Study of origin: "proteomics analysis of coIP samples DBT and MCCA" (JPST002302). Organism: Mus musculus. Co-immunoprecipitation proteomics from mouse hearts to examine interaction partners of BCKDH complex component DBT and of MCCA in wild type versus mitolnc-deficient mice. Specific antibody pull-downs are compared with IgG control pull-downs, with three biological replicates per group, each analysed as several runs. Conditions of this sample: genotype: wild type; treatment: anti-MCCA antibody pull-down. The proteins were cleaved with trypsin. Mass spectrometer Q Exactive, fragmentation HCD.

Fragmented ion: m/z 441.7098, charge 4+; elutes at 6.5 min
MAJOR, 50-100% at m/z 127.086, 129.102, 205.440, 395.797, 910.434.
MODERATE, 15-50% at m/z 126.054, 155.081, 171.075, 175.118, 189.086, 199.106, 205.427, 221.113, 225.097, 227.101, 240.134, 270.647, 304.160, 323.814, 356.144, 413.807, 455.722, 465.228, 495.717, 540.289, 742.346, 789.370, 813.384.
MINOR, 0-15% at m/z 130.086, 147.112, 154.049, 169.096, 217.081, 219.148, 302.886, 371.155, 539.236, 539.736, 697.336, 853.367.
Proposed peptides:
  GPSEPEEKPASDVHER [99%]
Elemental formula: C73H114N22O29
Share of listed intensity explained: 40%
Species: Mus musculus
Measured neutral mass: 1762.810 Da
Peak labels: 175.118 (y1) | 304.160 (y2) | 221.113 (y3²⁺) | 540.289 (y4) | 270.647 (y4²⁺) | 742.346 (y6) | 813.384 (y7) | 910.434 (y8) | 455.722 (y8²⁺) | 697.336 (y12²⁺) | 465.228 (y12³⁺) | 155.081 (b2) | 371.155 (b4) | 127.086 (a2) | 356.144 (EPE internal)